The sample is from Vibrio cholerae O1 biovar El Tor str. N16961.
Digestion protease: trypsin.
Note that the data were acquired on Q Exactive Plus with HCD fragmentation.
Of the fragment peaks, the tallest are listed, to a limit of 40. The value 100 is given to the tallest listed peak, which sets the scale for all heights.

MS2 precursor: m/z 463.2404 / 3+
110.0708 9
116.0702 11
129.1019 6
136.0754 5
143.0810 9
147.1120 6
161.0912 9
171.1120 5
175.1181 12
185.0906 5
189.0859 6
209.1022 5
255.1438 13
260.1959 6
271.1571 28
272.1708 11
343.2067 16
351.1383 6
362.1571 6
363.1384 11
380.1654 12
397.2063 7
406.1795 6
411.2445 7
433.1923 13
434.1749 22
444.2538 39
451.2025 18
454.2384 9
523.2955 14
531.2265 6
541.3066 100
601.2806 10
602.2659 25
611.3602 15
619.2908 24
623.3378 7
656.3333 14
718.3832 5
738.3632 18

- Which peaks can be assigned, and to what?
  110.07 is imm H | 175.12 is y1 | 209.10 is internal HA | 255.14 is y2-NH3 | 271.16 is y5²⁺ | 272.17 is y2 | 343.21 is y3 | 362.16 is b3-H2O | 363.14 is b3-NH3 | 380.17 is b3 | 397.21 is internal PAID | 433.19 is b4-H2O | 434.17 is b4-NH3 | 444.25 is y4 | 451.20 is b4 | 523.30 is y5-H2O | 531.23 is b5-NH3 | 541.31 is y5 | 601.28 is b6-H2O | 602.27 is b6-NH3 | 619.29 is b6 | 656.33 is y6

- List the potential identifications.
  1. QNHAPAIDPTAPR - very high, 99%

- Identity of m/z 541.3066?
  m/z 541.3066 is labelled y5, which refers to the last 5 residues (PTAPR), charge 1+.

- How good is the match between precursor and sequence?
  The calculated m/z is 463.2407, so the error is -0.7 ppm.

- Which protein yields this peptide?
  Glutamyl-Q tRNA(Asp) synthetase (gluQ, Q9KUC7), residues 238 to 250.